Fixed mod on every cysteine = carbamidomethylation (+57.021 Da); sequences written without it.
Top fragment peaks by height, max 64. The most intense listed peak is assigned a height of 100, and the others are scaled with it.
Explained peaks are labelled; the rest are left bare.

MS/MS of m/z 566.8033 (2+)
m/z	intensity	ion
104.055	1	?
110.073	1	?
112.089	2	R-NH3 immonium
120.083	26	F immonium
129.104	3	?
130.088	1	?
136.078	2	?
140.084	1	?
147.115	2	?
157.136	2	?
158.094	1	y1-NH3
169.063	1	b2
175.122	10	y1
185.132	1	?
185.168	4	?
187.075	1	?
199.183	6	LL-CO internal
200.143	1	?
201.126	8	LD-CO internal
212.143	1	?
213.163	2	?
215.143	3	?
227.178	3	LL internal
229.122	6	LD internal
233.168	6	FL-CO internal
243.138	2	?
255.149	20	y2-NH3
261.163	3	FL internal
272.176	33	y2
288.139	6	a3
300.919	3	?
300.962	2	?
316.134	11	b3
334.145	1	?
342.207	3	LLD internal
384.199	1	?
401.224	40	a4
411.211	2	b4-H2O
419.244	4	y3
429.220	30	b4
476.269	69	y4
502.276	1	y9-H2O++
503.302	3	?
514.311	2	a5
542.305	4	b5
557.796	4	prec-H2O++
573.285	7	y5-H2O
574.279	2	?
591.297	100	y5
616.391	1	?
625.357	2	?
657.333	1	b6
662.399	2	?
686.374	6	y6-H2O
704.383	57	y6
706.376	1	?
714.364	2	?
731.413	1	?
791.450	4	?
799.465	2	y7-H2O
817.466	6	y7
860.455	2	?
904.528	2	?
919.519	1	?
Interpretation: [Glu->pyro-Glu]-EGFLLDGFPR - more likely than not, 65%
Observed mass: 1131.592 Da

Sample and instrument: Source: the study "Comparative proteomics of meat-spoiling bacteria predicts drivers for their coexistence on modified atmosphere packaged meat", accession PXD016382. Sample conditions: material: bacterial cells; medium: meat simulation medium; time: exponential growth phase. Protease used: trypsin. The peptide ions were fragmented by HCD; the mass spectrometer was Q Exactive HF-X.